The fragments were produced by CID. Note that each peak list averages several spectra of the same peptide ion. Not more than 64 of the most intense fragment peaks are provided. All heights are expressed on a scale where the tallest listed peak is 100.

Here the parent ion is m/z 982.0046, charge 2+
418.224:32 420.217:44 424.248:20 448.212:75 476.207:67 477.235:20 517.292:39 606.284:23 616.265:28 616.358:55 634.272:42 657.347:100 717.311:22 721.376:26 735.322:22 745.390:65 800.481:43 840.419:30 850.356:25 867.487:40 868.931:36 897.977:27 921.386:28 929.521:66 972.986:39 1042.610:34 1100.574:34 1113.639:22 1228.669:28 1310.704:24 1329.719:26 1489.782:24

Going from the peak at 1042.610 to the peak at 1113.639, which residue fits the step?
Peak-to-peak difference 71.029; matches alanine (A), residue mass 71.037.

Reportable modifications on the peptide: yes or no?
No modification to report.

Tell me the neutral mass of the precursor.
1961.995 Da. Working: subtract the proton mass 1.00728 from the m/z, then multiply by 2.

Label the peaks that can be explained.
418.22 [y4], 517.29 [y5 +V], 616.36 [y6 +V], 800.48 [y8 +AL], 929.52 [y9 +E], 1042.61 [y10 +L], 1113.64 [y11 +A], 1228.67 [y12 +D], 1329.72 [y13 +T], 448.21 [b5], 634.27 [b7 +GE], 735.32 [b8 +T], 850.36 [b9 +D], 921.39 [b10 +A], 721.38 [y14-NH3++], 616.27 [b7-H2O], 717.31 [b8-H2O], 420.22 [a5], 606.28 [a7], 972.99 [prec-H2O++]

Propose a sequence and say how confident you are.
{"GGLGYGETDALEALVVEAAK": 0.99}